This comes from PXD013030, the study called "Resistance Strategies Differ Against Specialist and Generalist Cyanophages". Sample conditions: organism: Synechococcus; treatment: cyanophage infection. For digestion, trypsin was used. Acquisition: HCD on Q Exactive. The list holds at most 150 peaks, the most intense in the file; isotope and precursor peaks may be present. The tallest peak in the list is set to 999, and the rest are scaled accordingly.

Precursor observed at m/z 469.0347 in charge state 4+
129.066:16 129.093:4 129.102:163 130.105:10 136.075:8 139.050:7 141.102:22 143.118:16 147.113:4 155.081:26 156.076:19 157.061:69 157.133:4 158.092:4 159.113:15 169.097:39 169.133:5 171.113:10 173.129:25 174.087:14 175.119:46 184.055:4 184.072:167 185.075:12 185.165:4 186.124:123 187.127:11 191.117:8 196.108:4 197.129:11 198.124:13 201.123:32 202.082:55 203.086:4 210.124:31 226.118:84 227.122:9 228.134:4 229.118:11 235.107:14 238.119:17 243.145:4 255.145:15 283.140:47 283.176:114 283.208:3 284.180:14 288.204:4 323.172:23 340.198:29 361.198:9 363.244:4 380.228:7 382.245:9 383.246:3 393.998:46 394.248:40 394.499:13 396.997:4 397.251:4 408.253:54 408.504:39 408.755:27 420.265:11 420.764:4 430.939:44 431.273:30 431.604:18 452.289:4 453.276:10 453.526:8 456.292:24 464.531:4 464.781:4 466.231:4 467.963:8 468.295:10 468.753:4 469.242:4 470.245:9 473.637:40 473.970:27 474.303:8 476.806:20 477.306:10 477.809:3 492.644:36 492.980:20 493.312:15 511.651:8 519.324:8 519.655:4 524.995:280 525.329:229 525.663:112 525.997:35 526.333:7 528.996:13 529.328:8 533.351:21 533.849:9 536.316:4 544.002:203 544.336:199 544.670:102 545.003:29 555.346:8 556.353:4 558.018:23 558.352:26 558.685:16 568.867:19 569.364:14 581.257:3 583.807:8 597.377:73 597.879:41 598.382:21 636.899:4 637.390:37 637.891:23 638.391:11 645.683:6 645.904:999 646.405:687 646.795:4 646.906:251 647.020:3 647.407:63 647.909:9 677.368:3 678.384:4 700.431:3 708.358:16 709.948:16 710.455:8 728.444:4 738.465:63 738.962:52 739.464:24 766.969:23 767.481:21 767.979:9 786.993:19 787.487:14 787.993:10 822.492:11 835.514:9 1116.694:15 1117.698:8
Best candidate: no reliable match